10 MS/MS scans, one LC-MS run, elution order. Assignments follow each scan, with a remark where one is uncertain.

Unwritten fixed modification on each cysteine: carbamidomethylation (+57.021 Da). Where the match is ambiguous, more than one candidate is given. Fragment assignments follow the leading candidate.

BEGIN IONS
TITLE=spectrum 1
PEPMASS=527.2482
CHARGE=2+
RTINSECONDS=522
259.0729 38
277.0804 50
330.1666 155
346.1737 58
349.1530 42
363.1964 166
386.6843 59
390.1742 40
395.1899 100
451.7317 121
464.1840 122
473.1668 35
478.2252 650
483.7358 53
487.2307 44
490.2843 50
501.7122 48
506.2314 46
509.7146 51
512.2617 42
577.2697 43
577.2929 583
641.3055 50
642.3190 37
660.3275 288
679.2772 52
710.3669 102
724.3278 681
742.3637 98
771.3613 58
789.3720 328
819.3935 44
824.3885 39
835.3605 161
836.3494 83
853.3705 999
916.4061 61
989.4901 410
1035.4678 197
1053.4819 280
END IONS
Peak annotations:
* 363.1964 = y3
* 478.2252 = y4
* 577.2929 = y5
* 724.3278 = y6
* 853.3705 = y7
* 483.7358 = y8^2+
* 330.1666 = b3
* 346.1737 = y3-NH3
* 660.3275 = y6-CH4SO
* 789.3720 = y7-CH4SO
* 835.3605 = y7-H2O
* 836.3494 = y7-NH3
* 451.7317 = y8-CH4SO^2+
* 1053.4819 = prec
Top candidate: SLEM[+15.9949]VDTSR
Posterior probability: 99%
Precursor error: +1.0 ppm
From protein: Vacuolar protein sorting-associated protein 5 (VPS5, Q92331)
Precursor neutral mass: 1052.482 Da

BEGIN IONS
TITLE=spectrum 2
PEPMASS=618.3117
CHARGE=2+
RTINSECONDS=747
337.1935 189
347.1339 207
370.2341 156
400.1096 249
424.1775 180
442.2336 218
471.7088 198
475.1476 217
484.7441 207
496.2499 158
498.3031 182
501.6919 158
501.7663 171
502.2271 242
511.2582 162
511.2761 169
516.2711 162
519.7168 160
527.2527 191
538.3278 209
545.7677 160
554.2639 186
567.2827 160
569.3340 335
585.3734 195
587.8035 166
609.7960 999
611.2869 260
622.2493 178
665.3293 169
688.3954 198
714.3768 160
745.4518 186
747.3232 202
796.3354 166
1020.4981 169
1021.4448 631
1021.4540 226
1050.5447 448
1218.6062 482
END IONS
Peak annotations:
* 498.3031 = y4
* 569.3340 = y5
* 688.3954 = y6-H2O
* 516.2711 = y9-H2O^2+
* 609.7960 = prec-NH3^2+
Top candidate: WDDLHALTHK
Posterior probability: 60%
Other candidates: anything else - 40%
Precursor neutral mass: 1234.609 Da

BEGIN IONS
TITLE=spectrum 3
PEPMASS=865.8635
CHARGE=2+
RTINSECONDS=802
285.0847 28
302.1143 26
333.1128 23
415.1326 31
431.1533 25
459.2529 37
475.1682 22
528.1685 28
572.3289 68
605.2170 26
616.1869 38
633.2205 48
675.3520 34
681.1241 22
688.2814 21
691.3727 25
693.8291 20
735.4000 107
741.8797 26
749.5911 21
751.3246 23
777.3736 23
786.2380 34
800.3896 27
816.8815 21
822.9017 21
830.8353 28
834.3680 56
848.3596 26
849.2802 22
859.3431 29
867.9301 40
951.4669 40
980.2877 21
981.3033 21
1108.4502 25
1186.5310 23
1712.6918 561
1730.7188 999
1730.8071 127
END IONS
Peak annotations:
* 459.2529 = y4
* 572.3289 = y5
* 735.4000 = y6
* 951.4669 = y8
* 302.1143 = b2
* 431.1533 = b3
* 633.2205 = b5
* 528.1685 = b4-H2O
* 849.2802 = b7-H2O
* 605.2170 = a5
* 1730.7188 = prec
Top candidate: WDEDSM[+15.9949]SEYLTNPK
Posterior probability: 90%
Precursor error: -1.0 ppm
From protein: Cytochrome c isoform 2 (CYC7, P00045)
Precursor neutral mass: 1729.712 Da

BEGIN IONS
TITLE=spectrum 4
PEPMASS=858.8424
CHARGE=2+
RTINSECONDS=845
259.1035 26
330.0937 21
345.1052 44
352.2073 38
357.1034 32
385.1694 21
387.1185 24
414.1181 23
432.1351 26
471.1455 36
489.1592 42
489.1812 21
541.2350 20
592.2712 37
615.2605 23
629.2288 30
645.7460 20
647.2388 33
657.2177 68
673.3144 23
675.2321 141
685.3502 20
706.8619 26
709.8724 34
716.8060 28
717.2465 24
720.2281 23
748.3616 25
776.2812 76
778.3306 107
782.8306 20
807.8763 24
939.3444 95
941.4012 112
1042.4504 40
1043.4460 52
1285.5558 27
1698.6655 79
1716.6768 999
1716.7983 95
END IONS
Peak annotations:
* 592.2712 = y5
* 778.3306 = y7
* 941.4012 = y8
* 1042.4504 = y9
* 1285.5558 = y11
* 345.1052 = b4
* 432.1351 = b5
* 489.1592 = b6
* 675.2321 = b7
* 776.2812 = b8
* 939.3444 = b9
* 414.1181 = b5-H2O
* 471.1455 = b6-H2O
* 657.2177 = b7-H2O
* 647.2388 = a7
* 1716.6768 = prec
* 1043.4460 = y9 iso1
Top candidate: GDDGSGWTYGECDGLK
Posterior probability: 90%
Precursor error: -1.8 ppm
From protein: Protein BZZ1 (BZZ1, P38822)
Precursor neutral mass: 1715.670 Da

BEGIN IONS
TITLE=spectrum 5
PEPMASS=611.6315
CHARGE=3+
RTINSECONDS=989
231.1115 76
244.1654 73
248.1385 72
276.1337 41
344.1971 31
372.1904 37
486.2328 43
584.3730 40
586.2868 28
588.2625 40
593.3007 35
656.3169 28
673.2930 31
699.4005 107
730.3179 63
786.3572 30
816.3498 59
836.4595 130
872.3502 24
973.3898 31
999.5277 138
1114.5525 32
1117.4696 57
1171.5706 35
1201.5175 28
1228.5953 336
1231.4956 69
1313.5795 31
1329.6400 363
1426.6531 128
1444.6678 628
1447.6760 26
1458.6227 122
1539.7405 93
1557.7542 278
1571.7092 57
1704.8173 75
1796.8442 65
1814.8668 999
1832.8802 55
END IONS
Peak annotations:
* 244.1654 = y2
* 584.3730 = y5
* 699.4005 = y6
* 836.4595 = y7
* 999.5277 = y8
* 1114.5525 = y9
* 1171.5706 = y10
* 586.2868 = y10^2+
* 1228.5953 = y11
* 1329.6400 = y12
* 1444.6678 = y13
* 1557.7542 = y14
* 1704.8173 = y15
* 276.1337 = b2
* 656.3169 = y12-H2O^2+
* 1426.6531 = y13-H2O
* 1539.7405 = y14-H2O
* 372.1904 = b3-NH3
* 486.2328 = b4-H2O
* 588.2625 = b5-NH3
* 816.3498 = b8-H2O
* 1117.4696 = b10-NH3
* 1231.4956 = b11-H2O
* 673.2930 = b12-NH3^2+
* 1458.6227 = b13-H2O
* 730.3179 = b13-NH3^2+
* 1571.7092 = b14-H2O
* 786.3572 = b14-H2O^2+
* 248.1385 = a2
* 1832.8802 = prec
Top candidate: QFIDTGGDYHDLNLPK
Posterior probability: 99%
Precursor error: -0.8 ppm
From protein: Alpha-mannosidase (AMS1, P22855)
Precursor neutral mass: 1831.873 Da

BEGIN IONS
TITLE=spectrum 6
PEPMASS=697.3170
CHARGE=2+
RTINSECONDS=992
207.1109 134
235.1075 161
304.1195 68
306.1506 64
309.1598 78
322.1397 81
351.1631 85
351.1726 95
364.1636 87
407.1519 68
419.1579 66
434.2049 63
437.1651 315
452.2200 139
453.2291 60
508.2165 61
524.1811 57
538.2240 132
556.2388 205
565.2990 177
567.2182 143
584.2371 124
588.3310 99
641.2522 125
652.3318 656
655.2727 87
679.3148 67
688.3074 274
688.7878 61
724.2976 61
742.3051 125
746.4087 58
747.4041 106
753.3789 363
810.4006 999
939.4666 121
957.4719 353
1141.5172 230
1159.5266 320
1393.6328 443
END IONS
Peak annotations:
* 351.1726 = y3
* 452.2200 = y4
* 565.2990 = y5
* 652.3318 = y6
* 753.3789 = y7
* 810.4006 = y8
* 957.4719 = y9
* 1159.5266 = y11
* 235.1075 = b2
* 322.1397 = b3
* 437.1651 = b4
* 584.2371 = b5
* 641.2522 = b6
* 742.3051 = b7
* 434.2049 = y4-H2O
* 588.3310 = y6-CH4SO
* 939.4666 = y9-H2O
* 1141.5172 = y11-H2O
* 419.1579 = b4-H2O
* 724.2976 = b7-H2O
* 207.1109 = a2
* 556.2388 = a5
* 688.3074 = prec-H2O^2+
* 1393.6328 = prec
Top candidate: SFSDFGTSLTM[+15.9949]GK
Posterior probability: 99%
Precursor error: -2.6 ppm
From protein: Uncharacterized protein YJL132W (YJL132W, P47014)
Precursor neutral mass: 1392.619 Da

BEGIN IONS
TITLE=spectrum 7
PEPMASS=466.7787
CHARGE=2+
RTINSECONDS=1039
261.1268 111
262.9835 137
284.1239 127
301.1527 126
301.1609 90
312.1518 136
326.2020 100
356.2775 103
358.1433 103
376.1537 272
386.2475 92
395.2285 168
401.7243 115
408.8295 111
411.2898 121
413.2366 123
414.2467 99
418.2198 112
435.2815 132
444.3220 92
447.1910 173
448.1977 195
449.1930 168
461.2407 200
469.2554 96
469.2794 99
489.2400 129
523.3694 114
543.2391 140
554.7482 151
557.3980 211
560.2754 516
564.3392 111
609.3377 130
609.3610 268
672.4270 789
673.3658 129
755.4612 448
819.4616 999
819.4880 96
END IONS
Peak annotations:
* 444.3220 = y4
* 557.3980 = y5
* 672.4270 = y6
* 819.4616 = y7
* 261.1268 = b2
* 376.1537 = b3
* 489.2400 = b4
* 560.2754 = b5
* 673.3658 = b6
* 755.4612 = y7-CH4SO
* 401.7243 = y7-NH3^2+
* 358.1433 = b3-H2O
* 609.3610 = b6-CH4SO
* 461.2407 = a4
* 413.2366 = internal-DLAL
* 447.1910 = internal-M[+15.9949]DLA
Top candidate: IM[+15.9949]DLALLK
Posterior probability: 99%
Precursor error: +1.7 ppm
From protein: Probable alpha-1,6-mannosyltransferase MNN11 (MNN11, P46985)
Precursor neutral mass: 931.543 Da

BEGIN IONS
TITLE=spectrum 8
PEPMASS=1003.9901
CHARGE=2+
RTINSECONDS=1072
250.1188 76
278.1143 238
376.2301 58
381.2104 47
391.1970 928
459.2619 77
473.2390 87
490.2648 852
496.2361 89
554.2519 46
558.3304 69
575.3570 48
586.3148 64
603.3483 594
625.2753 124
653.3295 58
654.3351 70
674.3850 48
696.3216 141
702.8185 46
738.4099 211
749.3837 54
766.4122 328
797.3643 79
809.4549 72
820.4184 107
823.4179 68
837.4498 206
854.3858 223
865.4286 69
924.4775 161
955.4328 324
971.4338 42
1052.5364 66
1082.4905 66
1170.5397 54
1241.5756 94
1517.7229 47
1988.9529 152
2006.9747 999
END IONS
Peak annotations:
* 381.2104 = y3
* 496.2361 = y4
* 625.2753 = y5
* 696.3216 = y6
* 797.3643 = y7
* 854.3858 = y8
* 955.4328 = y9
* 1170.5397 = y11
* 1241.5756 = y12
* 702.8185 = y13^2+
* 1517.7229 = y14
* 865.4286 = y16^2+
* 278.1143 = b2
* 391.1970 = b3
* 490.2648 = b4
* 603.3483 = b5
* 766.4122 = b6
* 837.4498 = b7
* 924.4775 = b8
* 1052.5364 = b9
* 473.2390 = b4-NH3
* 586.3148 = b5-NH3
* 749.3837 = b6-NH3
* 820.4184 = b7-NH3
* 250.1188 = a2
* 575.3570 = a5
* 809.4549 = a7
* 2006.9747 = prec
Top candidate: NYLVLYASQTGTAEDYAK
Posterior probability: 99%
Precursor error: +1.2 ppm
From protein: NADPH--cytochrome P450 reductase (NCP1, P16603)
Precursor neutral mass: 2005.966 Da

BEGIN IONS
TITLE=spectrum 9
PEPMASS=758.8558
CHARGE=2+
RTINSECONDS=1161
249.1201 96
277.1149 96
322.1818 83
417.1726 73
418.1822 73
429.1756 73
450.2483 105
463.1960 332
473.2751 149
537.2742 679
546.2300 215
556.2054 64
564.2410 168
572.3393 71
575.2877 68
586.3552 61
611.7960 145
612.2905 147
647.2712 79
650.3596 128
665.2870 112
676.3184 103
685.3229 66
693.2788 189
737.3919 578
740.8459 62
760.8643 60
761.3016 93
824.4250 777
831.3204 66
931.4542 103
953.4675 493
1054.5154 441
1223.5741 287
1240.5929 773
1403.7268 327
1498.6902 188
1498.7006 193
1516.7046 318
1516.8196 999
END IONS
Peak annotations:
* 322.1818 = y2
* 450.2483 = y3
* 537.2742 = y4
* 650.3596 = y5
* 737.3919 = y6
* 824.4250 = y7
* 953.4675 = y8
* 1054.5154 = y9
* 1240.5929 = y10
* 685.3229 = y11^2+
* 277.1149 = b2
* 463.1960 = b3
* 564.2410 = b4
* 693.2788 = b5
* 1223.5741 = y10-NH3
* 611.7960 = y10-H2O^2+
* 612.2905 = y10-NH3^2+
* 676.3184 = y11-H2O^2+
* 546.2300 = b4-H2O
* 249.1201 = a2
* 665.2870 = a5
* 1516.7046 = prec
* 417.1726 = internal-EWT
Top candidate: FEWTESSLSQFR
Posterior probability: 99%
Precursor error: -1.6 ppm
From protein: Phosphatidylinositol 4-kinase LSB6 (LSB6, P42951)
Precursor neutral mass: 1515.697 Da

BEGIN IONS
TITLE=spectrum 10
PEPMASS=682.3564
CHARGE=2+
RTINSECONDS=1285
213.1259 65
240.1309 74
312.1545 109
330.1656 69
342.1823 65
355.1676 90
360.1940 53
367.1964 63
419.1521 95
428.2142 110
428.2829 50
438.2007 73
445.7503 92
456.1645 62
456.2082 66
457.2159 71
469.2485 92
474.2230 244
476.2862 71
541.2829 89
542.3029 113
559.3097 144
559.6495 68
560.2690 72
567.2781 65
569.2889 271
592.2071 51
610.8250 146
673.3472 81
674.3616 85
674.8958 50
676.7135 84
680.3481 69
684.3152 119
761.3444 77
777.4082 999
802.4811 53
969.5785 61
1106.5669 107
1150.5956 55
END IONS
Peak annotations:
* 567.2781 = y5
* 680.3481 = y6
* 777.4082 = y7
* 445.7503 = y8^2+
* 1106.5669 = y10
* 474.2230 = b5
* 240.1309 = b3-H2O
* 456.2082 = b5-H2O
* 569.2889 = b6-H2O
* 673.3472 = prec-H2O^2+
* 312.1545 = internal-LTD-H2O
* 330.1656 = internal-LTD
* 560.2690 = internal-PIFSD
Top candidate: GSLTDIPIFSDAK
Posterior probability: 90%
Precursor error: -3.6 ppm
From protein: Glycerol-3-phosphate O-acyltransferase 2 (GPT2, P36148)
Precursor neutral mass: 1362.698 Da

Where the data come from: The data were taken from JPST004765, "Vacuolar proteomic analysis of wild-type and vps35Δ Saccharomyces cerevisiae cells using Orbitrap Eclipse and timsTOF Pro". Derived from Saccharomyces cerevisiae. Vacuoles isolated from stationary-phase yeast cells; label-free LC-MS/MS acquired on Orbitrap Eclipse and timsTOF Pro for cross-validation. The sample: strain: BY4741; material: isolated vacuoles; genotype: wild type; time: stationary phase. Digestion: trypsin.